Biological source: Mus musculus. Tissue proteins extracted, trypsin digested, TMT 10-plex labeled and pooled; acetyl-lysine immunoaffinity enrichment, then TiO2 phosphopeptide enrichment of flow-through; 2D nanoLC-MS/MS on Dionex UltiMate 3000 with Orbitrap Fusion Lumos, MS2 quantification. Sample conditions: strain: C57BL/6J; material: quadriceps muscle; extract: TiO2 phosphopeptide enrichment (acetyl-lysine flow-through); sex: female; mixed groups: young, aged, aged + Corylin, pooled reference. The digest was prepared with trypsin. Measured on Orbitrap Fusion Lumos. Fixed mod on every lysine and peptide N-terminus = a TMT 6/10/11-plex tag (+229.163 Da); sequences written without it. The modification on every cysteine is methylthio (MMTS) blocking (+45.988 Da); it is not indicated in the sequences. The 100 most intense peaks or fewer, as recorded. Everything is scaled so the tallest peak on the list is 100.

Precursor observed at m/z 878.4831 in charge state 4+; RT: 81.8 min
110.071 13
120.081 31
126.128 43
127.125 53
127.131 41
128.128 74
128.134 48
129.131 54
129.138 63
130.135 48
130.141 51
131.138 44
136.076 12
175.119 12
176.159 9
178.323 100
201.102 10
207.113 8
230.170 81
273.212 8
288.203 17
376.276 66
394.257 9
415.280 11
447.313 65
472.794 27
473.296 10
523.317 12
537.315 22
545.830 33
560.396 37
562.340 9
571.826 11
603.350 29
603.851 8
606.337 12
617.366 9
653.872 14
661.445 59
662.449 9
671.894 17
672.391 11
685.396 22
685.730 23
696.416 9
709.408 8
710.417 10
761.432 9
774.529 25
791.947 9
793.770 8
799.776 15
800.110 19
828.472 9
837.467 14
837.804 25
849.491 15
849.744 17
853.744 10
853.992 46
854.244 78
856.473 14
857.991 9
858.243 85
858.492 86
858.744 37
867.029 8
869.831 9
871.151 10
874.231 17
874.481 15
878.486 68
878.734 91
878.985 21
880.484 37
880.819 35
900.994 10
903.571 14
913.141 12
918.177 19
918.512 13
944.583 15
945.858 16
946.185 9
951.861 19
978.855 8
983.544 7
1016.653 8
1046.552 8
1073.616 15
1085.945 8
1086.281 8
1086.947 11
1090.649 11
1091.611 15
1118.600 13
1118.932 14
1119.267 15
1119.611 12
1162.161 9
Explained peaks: 376.276 (y(1)) | 562.340 (y(3)) | 709.408 (y(4)) | 671.894 (y(7) 2+) | 900.994 (y(11) 2+) | 1046.552 (y(13) 2+) | 394.257 (b(3) 2+) | 1090.649 (b(5)) | 545.830 (b(5) 2+) | 603.350 (b(6) 2+) | 653.872 (b(7) 2+) | 710.417 (b(8) 2+) | 791.947 (b(9) 2+) | 537.315 (b(5)-NH3 2+) | 273.212 (a(1)) | 874.231 (precursor-NH3 4+) | 878.486 (precursor 4+) | 120.081 (immonium F) | 136.076 (immonium Y) | 230.170 (tag ion) | 126.128 (reporter ion) | 127.125 (reporter ion) | 127.131 (reporter ion) | 128.128 (reporter ion) | 128.134 (reporter ion) | 129.131 (reporter ion) | 129.138 (reporter ion) | 130.135 (reporter ion) | 130.141 (reporter ion) | 131.138 (reporter ion) | 603.851 (b(6) 2+ isotope) | 672.391 (y(7) 2+ isotope) | 874.481 (precursor-NH3 4+ isotope) | 878.734 (precursor 4+ isotope) | 878.985 (precursor 4+ 2nd isotope)
Ranked matches:
  AKELW[Trp->Kynurenin]DTLYQLETDKFEFGEK, 85%
Molecular formula: C151[13C]16H256N30[15N]4O47; Intensity explained: 45%; Backbone bonds with an ion: 11 of 20; Source protein: Troponin T, fast skeletal muscle (Tnnt3, Q9QZ47); Precursor neutral mass: 3509.903 Da